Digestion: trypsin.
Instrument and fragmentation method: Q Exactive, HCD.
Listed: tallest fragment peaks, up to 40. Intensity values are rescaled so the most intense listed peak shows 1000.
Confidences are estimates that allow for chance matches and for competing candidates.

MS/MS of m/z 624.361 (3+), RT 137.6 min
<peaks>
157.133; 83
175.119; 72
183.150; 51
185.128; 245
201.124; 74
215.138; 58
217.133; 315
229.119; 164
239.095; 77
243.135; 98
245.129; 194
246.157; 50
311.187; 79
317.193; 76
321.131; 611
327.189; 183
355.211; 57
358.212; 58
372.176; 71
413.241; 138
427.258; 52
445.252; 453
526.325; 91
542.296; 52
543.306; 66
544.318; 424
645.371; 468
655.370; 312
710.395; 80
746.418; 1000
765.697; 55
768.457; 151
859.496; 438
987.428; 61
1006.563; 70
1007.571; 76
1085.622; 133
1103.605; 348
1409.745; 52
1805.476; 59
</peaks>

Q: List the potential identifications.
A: LAVELEIPFLTTVQAAR, high

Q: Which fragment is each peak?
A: 746.418 -> y7 | 645.371 -> y6 | 445.252 -> y4 | 859.496 -> y8 | 544.318 -> y5 | 1103.605 -> y10 | 217.133 -> internal PF-CO | 655.370 -> b6 | 185.128 -> b2 | 245.129 -> internal PF | 229.119 -> internal VE | 768.457 -> b7 | 413.241 -> b4 | 1085.622 -> y10-H2O | 243.135 -> internal EL | 526.325 -> b5 | 157.133 -> a2 | 317.193 -> y3 | 1007.571 -> y9 isotope | 201.124 -> internal TV | 175.119 -> y1 | 372.176 -> internal ELE | 1006.563 -> y9 | 543.306 -> y10-H2O++ | 215.138 -> internal LT | 358.212 -> internal IPF | 246.157 -> y2

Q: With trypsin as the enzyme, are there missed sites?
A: No missed sites.

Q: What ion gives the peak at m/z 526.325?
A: The signal at m/z 526.325 is annotated b5: the first 5 residues (LAVEL), charge 1+.

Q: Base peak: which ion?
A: m/z 746.418 is identified as y7, representing the last 7 residues (TTVQAAR), charge 1+.

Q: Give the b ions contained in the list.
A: b2, b4, b5, b6 and b7.